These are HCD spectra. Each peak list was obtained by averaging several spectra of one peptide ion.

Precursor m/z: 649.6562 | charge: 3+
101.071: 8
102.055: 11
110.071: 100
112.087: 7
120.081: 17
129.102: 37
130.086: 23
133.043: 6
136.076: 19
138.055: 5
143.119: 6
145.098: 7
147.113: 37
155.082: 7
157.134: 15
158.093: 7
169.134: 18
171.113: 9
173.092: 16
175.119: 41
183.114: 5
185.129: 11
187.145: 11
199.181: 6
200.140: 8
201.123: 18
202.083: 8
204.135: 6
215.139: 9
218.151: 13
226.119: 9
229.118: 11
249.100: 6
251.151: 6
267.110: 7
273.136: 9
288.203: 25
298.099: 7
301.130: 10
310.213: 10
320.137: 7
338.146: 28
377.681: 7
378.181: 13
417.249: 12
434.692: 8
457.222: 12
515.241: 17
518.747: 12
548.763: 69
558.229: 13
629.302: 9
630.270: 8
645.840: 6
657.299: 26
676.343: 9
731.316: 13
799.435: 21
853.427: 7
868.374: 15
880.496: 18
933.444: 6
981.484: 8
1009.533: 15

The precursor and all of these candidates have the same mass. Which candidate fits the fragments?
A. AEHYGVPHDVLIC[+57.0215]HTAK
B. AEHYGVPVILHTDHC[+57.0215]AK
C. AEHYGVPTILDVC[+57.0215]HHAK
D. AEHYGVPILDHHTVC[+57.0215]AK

AEHYGVPVILHTDHC[+57.0215]AK, option B. The b and y ion matches total 7 for A, 14 for B, 7 for C and 8 for D.

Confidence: 0.99
Annotated peaks:
  102.06 imm E
  110.07 imm H
  129.10 y1-H2O
  130.09 y1-NH3
  133.04 imm C(cam)
  136.08 imm Y
  147.11 y1
  173.09 a2
  200.14 y2-H2O
  201.12 y2-NH3
  218.15 y2
  249.10 internal EH-H2O
  251.15 internal LH
  267.11 internal EH
  273.14 internal HY-CO
  298.10 internal HC[+57.0215]
  301.13 internal HY
  310.21 internal PVI
  320.14 b3-H2O
  338.15 b3
  377.68 b7++
  378.18 y3
  434.69 y7++
  457.22 internal HYGV
  515.24 y4
  558.23 b5
  629.30 a6
  630.27 y5
  645.84 y11++
  657.30 b6
  731.32 y6
  853.43 b8
  868.37 y7